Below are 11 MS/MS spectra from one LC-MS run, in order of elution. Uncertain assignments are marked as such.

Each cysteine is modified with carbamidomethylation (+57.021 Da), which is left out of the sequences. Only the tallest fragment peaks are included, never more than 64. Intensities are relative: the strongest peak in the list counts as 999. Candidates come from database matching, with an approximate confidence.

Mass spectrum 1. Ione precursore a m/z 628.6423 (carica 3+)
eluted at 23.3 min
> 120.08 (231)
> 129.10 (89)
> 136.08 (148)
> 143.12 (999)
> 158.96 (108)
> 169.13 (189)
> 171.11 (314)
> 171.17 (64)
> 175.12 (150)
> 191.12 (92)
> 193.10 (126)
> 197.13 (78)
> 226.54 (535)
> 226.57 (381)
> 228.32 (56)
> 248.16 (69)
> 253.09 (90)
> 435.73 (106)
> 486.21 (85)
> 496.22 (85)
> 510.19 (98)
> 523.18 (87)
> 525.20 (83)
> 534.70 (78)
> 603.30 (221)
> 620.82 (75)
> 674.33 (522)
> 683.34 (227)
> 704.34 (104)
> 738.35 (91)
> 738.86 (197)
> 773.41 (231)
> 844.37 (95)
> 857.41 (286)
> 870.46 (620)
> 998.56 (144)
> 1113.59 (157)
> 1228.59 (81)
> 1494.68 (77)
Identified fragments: 136.08: immonium Y; 143.12: a2; 169.13: int. PV-CO; 171.11: b2; 175.12: y1; 197.13: int. PV; 253.09: int. HD; 435.73: y7++; 486.21: int. GYQH; 603.30: y4; 674.33: y5; 683.34: y11++; 738.86: y12-NH3++; 773.41: y6; 857.41: y14++; 870.46: y7; 998.56: y8; 1113.59: y9; 1228.59: y10
Peptide candidates:
  AVGYQHDDKPVAWNQR	very high, 99%
Precursor mass error: -1.3 ppm

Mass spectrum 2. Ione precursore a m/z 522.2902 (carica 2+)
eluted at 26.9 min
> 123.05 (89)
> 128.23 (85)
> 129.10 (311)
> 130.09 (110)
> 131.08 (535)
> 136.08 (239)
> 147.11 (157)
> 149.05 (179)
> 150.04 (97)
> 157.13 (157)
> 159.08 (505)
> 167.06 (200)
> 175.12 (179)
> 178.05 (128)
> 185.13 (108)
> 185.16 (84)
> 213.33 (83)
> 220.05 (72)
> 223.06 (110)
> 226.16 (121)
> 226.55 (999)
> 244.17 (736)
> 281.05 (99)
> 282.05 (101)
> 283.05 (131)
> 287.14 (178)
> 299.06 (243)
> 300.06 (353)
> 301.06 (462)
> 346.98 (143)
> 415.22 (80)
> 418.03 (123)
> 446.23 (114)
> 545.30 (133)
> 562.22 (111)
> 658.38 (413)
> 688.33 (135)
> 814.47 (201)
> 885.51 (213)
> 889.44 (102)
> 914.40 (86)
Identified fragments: 129.10: y1-H2O; 130.09: y1-NH3; 131.08: a2; 147.11: y1; 159.08: b2; 226.16: y2-H2O; 244.17: y2; 287.14: b4; 446.23: y4; 545.30: y5; 658.38: y6; 814.47: y8; 885.51: y9
Peptide candidates:
  SAAGVLVSDPK	very high, 99%
Precursor mass error: -0.0 ppm

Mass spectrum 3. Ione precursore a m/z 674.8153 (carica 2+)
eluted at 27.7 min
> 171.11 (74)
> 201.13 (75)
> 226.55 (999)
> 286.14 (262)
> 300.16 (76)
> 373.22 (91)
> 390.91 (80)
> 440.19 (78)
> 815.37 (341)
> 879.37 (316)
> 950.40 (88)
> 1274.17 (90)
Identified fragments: 171.11: b2; 286.14: b3; 300.16: int. ADL; 373.22: y3; 440.19: y7++; 815.37: y7-CH4SO; 879.37: y7; 950.40: y8
Peptide candidates:
  VADLAPM[Oxidation]M[Oxidation]DPTR	high, 90%
Precursor mass error: -0.2 ppm

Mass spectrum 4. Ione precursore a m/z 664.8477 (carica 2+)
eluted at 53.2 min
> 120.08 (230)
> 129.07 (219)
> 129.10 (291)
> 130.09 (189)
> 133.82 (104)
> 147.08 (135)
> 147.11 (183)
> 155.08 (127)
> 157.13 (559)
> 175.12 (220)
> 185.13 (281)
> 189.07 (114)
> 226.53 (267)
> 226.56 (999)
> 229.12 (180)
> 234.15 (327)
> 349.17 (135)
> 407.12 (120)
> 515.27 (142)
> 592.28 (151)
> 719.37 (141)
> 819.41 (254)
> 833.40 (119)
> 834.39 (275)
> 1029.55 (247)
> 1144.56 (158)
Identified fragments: 129.10: y1-H2O; 130.09: y1-NH3; 147.11: y1; 157.13: a2; 185.13: b2; 229.12: int. ID; 234.15: y2; 515.27: y9++; 592.28: y5; 819.41: y7; 1029.55: y9; 1144.56: y10
Peptide candidates:
  AIDPLNIM[Oxidation]NPSK	very high, 99%
Precursor mass error: +0.2 ppm

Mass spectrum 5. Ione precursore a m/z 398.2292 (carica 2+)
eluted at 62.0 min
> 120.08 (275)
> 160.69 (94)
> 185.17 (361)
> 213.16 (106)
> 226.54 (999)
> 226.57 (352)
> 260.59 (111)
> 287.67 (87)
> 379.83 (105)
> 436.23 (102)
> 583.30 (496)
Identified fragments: 120.08: immonium F; 185.17: a2; 213.16: b2; 436.23: y4; 583.30: y5
Peptide candidates:
  LVFGFGR	high, 85%
  IVFGFGR	very low, 5%
I/L variants: identical fragment masses.
Precursor mass error: -0.1 ppm

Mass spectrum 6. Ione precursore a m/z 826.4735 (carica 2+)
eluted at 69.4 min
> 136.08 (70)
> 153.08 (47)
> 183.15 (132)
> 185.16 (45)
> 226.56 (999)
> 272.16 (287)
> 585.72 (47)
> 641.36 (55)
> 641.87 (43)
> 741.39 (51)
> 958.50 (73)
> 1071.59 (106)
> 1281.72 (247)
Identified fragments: 272.16: b3; 641.36: y11++; 958.50: y8; 1071.59: y9; 1281.72: y11
Peptide candidates:
  TGLVPILQQDQQLAK	high, 90%
Precursor mass error: +1.2 ppm | From protein: General negative regulator of transcription subunit 1 (FOMPIDRAFT_1059574, S8EB64)

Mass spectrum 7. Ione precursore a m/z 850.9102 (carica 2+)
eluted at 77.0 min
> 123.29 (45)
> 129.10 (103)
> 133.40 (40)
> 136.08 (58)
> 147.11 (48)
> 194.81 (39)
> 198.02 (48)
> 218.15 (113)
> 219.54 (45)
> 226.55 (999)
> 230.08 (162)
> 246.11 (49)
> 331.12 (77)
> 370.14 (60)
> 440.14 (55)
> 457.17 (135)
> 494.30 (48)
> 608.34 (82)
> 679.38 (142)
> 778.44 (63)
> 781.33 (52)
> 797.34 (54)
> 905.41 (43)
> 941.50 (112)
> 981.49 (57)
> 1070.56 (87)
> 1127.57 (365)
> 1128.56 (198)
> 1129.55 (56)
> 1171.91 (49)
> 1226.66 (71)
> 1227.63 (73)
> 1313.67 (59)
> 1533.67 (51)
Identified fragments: 129.10: y1-H2O; 136.08: immonium Y; 147.11: y1; 218.15: y2; 230.08: b2; 246.11: int. TGS; 331.12: b3; 370.14: b4-H2O; 457.17: b5-H2O; 494.30: y4; 608.34: y5; 679.38: y6; 778.44: y7; 941.50: y8; 1070.56: y9; 1127.57: y10; 1226.66: y11; 1313.67: y12
Peptide candidates:
  DNTGSVGEYVANYIAK	very high, 99%
Precursor mass error: +0.3 ppm | From protein: Glucosamine-6-phosphate isomerase (FOMPIDRAFT_1031964, S8E2D5)

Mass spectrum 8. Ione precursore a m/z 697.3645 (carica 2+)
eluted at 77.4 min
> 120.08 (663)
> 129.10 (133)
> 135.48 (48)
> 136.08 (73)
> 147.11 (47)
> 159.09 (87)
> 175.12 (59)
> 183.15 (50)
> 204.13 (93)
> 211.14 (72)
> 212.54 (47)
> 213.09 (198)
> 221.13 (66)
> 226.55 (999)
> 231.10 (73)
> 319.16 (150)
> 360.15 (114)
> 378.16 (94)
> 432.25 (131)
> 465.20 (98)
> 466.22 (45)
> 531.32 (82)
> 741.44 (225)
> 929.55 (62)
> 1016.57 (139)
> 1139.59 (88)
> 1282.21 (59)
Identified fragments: 120.08: immonium F; 129.10: y1-H2O; 147.11: y1; 183.15: int. PI-CO; 204.13: y2; 211.14: int. PI; 213.09: b2-H2O; 231.10: b2; 319.16: y3; 360.15: b3-H2O; 378.16: b3; 432.25: y4; 465.20: b4; 531.32: y5; 741.44: y7; 1016.57: y10
Peptide candidates:
  [Acetyl]-STFSSTPIVIDGK	very high, 99%
Precursor mass error: +0.6 ppm | From protein: 60S ribosomal protein L13a (FOMPIDRAFT_1022092, S8G0M7)

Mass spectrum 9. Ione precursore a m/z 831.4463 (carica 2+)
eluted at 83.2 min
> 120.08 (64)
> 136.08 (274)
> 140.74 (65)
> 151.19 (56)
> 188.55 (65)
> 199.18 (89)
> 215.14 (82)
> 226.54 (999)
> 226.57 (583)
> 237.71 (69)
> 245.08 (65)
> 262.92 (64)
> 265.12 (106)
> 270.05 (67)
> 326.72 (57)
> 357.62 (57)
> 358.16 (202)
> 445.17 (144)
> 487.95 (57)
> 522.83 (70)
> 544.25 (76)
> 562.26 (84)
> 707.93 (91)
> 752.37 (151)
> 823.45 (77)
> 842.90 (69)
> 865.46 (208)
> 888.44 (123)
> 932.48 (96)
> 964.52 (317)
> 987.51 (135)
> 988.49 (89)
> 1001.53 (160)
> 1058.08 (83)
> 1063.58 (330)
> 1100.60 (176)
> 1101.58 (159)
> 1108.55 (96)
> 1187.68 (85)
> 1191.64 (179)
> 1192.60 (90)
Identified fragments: 120.08: immonium F; 215.14: a2; 358.16: b3; 752.37: y7; 865.46: y8; 964.52: y9; 1063.58: y10; 1191.64: y11
Peptide candidates:
  LEDLQVVLFNTGASR	high, 90%
Precursor mass error: -0.2 ppm | From protein: V-type proton ATPase subunit a (FOMPIDRAFT_161737, S8E5Y5)

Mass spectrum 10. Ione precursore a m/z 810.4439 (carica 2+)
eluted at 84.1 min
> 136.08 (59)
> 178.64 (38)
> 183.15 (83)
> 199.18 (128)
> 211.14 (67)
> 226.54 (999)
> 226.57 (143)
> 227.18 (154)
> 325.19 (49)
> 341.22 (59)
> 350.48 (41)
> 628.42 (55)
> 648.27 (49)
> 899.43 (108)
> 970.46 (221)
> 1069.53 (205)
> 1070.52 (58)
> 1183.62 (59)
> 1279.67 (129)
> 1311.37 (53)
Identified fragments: 136.08: immonium Y; 199.18: a2; 227.18: b2; 325.19: int. INP; 341.22: b3; 899.43: y7; 970.46: y8; 1069.53: y9; 1279.67: y11
Peptide candidates:
  LINPLVAAQNFEYK	low, 45%
  LLNPLVAAQNFEYK	low, 45%
I/L variants: identical fragment masses.

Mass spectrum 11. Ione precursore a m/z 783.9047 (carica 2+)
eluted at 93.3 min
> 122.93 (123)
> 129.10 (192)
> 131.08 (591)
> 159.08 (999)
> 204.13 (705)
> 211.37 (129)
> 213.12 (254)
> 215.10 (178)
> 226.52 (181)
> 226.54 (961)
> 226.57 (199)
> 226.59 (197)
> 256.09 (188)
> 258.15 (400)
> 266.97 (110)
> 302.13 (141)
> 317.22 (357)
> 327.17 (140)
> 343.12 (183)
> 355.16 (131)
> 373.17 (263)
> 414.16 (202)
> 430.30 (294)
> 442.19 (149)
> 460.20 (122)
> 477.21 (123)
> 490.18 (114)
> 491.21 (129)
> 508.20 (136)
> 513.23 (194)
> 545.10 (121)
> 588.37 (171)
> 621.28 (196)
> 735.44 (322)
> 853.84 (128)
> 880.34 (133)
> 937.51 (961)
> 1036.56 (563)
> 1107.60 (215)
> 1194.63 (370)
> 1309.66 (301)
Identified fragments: 129.10: y1-H2O; 131.08: a2; 159.08: b2; 204.13: y2; 215.10: int. VD; 258.15: b3; 317.22: y3; 355.16: b4-H2O; 373.17: b4; 430.30: y4; 442.19: b5-H2O; 460.20: b5; 513.23: b6-H2O; 588.37: y6; 735.44: y7; 937.51: y9; 1036.56: y10; 1107.60: y11; 1194.63: y12; 1309.66: y13
Peptide candidates:
  SAVDSAVSDFSALIGK	very high, 99%
Precursor mass error: +0.7 ppm | From protein: K Homology domain-containing protein (FOMPIDRAFT_1024915, S8FH79)

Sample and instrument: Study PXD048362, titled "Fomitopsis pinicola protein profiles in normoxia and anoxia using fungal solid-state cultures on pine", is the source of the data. The biological material was derived from Fomitopsis pinicola. Cleaved with trypsin. What were the spectra measured on? Orbitrap Exploris 480.